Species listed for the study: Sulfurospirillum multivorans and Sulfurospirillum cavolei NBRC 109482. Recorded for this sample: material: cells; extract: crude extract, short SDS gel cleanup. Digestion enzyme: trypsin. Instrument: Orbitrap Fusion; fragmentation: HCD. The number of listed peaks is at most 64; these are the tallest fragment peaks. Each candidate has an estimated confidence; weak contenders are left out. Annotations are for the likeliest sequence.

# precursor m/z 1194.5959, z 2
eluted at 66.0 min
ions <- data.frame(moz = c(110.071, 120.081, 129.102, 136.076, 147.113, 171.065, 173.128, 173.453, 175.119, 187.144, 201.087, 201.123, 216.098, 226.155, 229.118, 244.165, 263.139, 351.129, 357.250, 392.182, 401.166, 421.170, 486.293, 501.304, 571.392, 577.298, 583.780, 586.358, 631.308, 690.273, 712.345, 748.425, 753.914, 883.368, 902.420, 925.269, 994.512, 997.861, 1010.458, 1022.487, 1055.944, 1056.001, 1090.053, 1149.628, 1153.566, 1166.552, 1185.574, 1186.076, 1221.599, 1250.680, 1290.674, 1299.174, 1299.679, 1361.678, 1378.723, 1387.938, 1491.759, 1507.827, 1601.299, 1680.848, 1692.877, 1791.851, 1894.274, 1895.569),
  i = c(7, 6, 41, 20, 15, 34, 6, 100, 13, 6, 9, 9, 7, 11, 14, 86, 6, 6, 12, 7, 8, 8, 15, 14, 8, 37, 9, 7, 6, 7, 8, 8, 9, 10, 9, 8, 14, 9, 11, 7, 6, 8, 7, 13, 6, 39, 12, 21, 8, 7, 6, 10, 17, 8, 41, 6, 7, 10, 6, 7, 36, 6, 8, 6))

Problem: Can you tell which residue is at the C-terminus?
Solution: Residue: lysine (K).

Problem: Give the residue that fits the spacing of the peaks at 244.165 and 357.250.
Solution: The gap equals 113.085 and corresponds to leucine or isoleucine (L/I), which has a residue mass of 113.084.

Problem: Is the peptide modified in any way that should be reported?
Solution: Modifications to report: none.

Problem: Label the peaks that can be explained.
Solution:
* 147.113 = y1 +K
* 244.165 = y2 +P
* 357.250 = y3 +L
* 486.293 = y4 +E
* 748.425 = y6 +YV
* 1378.723 = y11
* 753.914 = y12++ +K
* 994.512 = y16++
* 229.118 = b2 +VE
* 401.166 = b4 +GD
* 1010.458 = b9
* 902.420 = b15++
* 129.102 = y1-H2O
* 226.155 = y2-H2O
* 201.123 = a2
* 1186.076 = parent-NH3++
* 392.182 = internal-EYV
* 421.170 = internal-YQE
* 631.308 = internal-PIYQE
* 120.081 = imm. F
* 136.076 = imm. Y

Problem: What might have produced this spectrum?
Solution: VEGDYGNFKPIYQEYVELPK (prob. 0.99)

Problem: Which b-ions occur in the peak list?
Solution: b2, b4, b9 and b15.